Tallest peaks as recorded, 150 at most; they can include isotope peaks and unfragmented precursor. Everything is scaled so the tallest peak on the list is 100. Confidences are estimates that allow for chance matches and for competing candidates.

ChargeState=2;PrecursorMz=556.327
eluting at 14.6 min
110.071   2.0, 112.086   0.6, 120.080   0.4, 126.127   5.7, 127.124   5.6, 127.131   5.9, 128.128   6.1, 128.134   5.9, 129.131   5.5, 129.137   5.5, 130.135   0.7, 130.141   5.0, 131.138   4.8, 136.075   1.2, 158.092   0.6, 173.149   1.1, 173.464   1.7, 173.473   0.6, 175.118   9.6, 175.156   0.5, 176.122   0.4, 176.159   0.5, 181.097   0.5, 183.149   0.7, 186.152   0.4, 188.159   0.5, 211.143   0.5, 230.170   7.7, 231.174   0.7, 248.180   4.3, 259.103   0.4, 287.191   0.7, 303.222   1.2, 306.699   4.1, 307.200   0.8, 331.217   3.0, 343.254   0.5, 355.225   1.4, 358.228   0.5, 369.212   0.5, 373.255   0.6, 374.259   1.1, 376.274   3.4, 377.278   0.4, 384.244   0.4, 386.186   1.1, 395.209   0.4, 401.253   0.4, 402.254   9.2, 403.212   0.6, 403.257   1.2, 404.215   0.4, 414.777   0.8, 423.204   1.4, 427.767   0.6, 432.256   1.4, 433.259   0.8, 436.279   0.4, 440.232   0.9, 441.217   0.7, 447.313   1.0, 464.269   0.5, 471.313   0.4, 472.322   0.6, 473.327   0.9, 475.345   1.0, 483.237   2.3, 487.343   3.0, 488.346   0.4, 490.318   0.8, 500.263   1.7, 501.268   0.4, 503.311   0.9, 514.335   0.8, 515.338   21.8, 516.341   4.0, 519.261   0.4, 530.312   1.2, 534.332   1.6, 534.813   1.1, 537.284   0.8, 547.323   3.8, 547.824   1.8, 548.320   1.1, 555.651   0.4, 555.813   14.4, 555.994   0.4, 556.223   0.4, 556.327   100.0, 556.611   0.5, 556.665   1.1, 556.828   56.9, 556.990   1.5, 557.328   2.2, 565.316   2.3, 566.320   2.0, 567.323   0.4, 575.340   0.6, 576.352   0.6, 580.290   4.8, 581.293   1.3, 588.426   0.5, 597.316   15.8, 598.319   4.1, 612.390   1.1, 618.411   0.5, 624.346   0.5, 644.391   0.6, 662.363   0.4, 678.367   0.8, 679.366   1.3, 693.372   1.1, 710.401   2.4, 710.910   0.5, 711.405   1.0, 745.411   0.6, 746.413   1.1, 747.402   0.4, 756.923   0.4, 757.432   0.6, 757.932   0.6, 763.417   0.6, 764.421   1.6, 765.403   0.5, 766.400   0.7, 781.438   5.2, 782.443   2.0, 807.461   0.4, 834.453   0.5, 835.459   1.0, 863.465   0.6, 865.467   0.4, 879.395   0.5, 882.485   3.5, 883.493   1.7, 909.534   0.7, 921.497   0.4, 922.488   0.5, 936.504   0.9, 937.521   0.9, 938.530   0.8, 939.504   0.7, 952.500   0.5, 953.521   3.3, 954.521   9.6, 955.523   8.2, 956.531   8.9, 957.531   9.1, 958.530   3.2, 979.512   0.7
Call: [TMT6plex]-TAIPPPMR
Assignment confidence: 99%
PTMs: a TMT 6/10/11-plex tag on the N-terminus
Elemental formula: C47[13C]4H87N12[15N]O12S
Matched intensity: 70%
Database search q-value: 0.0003
Protein's organism: Chaetomium thermophilum
Observed mass: 1110.639 Da
Order not shown by the fragments: P6-M7
Peak assignments: 112.086: imm(R-NH3), 126.127: reporter, 127.124: reporter, 127.131: reporter, 128.128: reporter, 128.134: reporter, 129.131: reporter, 129.137: reporter, 130.135: reporter, 130.141: reporter, 131.138: reporter, 158.092: y1-NH3, 175.118: y1, 176.122: y1 13C, 183.149: int(IP-CO), 211.143: int(IP), 230.170: whole tag, 231.174: whole tag 13C, 303.222: a1, 331.217: b1, 374.259: a2, 384.244: b2-H2O, 386.186: y3-NH3, 402.254: b2, 403.212: y3, 403.257: b2 13C, 423.204: int(PPPM), 483.237: y4-NH3, 487.343: a3, 488.346: a3 13C, 500.263: y4, 501.268: y4 13C, 515.338: b3, 516.341: b3 13C, 547.323: parent-H2O++, 547.824: parent-H2O++ 13C, 556.327: parent++, 556.828: parent++ 13C, 557.328: parent++ 13C2, 580.290: y5-NH3, 581.293: y5-NH3 13C, 597.316: y5, 598.319: y5 13C, 612.390: b4, 693.372: y6-NH3, 710.401: y6, 711.405: y6 13C, 781.438: y7, 782.443: y7 13C

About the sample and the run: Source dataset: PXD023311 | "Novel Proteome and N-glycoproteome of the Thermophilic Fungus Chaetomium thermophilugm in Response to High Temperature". The sample was taken from Thermochaetoides thermophila. Sample conditions: strain: CGMCC 3.17990; material: mycelium; medium: CCM medium; time: 3 days growth; temperature: 30, 50 and 55 °C mixed in one TMT set; fraction: 4. The proteins underwent trypsin digestion. Spectra from Q Exactive Plus, fragmentation method HCD.